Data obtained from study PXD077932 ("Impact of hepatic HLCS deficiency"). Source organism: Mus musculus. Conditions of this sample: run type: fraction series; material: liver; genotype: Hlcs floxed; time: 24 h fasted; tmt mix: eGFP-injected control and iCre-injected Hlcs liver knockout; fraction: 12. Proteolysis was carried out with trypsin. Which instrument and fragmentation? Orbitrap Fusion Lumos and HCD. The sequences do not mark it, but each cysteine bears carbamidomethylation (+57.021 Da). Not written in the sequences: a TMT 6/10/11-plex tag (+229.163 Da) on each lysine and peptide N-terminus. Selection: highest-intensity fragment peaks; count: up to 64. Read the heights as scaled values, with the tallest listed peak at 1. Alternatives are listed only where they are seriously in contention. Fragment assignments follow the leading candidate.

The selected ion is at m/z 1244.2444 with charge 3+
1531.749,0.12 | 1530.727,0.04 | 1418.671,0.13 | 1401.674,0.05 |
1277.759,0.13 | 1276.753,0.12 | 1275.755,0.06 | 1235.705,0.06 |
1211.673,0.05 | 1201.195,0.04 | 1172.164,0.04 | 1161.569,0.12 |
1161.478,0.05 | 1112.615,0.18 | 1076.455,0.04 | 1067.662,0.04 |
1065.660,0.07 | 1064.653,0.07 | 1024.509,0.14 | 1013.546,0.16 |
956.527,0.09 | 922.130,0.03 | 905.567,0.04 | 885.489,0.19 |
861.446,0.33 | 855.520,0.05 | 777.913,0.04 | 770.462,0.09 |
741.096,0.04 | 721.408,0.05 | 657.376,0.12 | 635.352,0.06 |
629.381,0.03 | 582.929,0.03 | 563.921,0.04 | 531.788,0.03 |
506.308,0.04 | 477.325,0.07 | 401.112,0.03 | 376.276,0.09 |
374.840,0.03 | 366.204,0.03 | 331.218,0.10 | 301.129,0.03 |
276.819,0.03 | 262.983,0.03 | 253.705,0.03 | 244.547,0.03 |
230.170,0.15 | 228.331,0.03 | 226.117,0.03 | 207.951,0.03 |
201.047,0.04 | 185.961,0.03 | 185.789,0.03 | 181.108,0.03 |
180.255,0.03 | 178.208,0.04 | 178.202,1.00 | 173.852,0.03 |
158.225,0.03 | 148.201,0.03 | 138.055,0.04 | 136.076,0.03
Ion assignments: {"y7": 861.446, "b6": 885.489, "b9": 1112.615, "b8": 1013.546, "whole tag": 230.170, "y8": 1024.509, "y11": 1418.671, "b4": 657.376, "y9": 1161.569, "y12": 1531.749, "b7": 956.527, "b5": 770.462, "y5": 635.352, "b12": 1530.727, "y4": 506.308, "a4": 629.381, "imm(Y)": 136.076}
Putative peptide: ALNEIDAGVCEEM(+15.99)TYEEIQEHYPEEFALR - 99%
Mods: oxidation on M13
Molecular formula: C159[13C]4H245N38[15N]O57S2
Calculated monoisotopic mass: 3729.7017 Da
Error: +2.6 ppm
Bond coverage: 14 of 28
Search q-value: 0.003
Protein: 6-phosphofructo-2-kinase/fructose-2,6-bisphosphatase 1 (Pfkfb1, P70266)
Location: 325-353
Observed mass: 3729.711 Da
Residues whose order the peaks leave open: A1-E4, C10-E12, M13-E17, Q19-E20, P23-E24, F26-R29